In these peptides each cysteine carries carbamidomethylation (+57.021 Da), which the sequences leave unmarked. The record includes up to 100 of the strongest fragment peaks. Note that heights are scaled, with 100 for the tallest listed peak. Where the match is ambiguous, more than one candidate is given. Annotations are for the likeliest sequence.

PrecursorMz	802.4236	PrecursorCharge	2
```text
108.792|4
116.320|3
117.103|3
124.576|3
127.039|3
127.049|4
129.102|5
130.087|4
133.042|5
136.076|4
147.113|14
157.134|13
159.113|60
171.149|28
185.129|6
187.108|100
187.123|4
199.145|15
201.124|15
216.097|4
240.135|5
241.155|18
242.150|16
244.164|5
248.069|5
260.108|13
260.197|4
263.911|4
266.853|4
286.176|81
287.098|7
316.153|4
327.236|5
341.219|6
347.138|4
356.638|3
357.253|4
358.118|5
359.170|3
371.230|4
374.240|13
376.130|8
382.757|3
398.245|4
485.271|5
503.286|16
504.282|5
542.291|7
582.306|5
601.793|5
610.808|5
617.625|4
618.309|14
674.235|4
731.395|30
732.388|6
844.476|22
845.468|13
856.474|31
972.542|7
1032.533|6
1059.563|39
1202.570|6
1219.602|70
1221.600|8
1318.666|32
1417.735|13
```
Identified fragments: 147.11: y1 +K; 260.20: y2 +L; 374.24: y3 +N; 503.29: y4 +E; 618.31: y5 +D; 731.40: y6 +L; 844.48: y7 +L; 972.54: y8 +Q; 1059.56: y9 +S; 1219.60: y10 +C; 1318.67: y11 +V; 1417.74: y12 +V; 187.11: b2 +SV; 286.18: b3 +V; 129.10: y1-H2O; 130.09: y1-NH3; 485.27: y4-H2O; 1202.57: y10-NH3; 601.79: y10-NH3++; 159.11: a2; 171.15: VV-CO internal; 199.15: VV internal; 216.10: SQ internal; 242.15: QL internal; 248.07: CS internal; 260.11: VC internal; 347.14: VCS internal; 358.12: CSQ-H2O internal; 376.13: CSQ internal; 133.04: Imm-C(cam)
Call: SVVVCSQLLDENLK
Match confidence: 0.99
PTMs: only the fixed ones; Chemical formula: C68H118N18O24S; Share of listed intensity explained: 73%; Bond coverage: 12 of 13; Protein: Methionine synthase (MTR, Q99707); Location: 889-902; Observed mass: 1602.833 Da

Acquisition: Sample source (organism): Homo sapiens. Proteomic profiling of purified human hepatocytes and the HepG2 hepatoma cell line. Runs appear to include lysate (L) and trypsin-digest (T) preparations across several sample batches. Recorded for this sample: method: Q Exactive, LC-MS/MS. Protein cleavage by trypsin. Spectra were acquired by HCD fragmentation.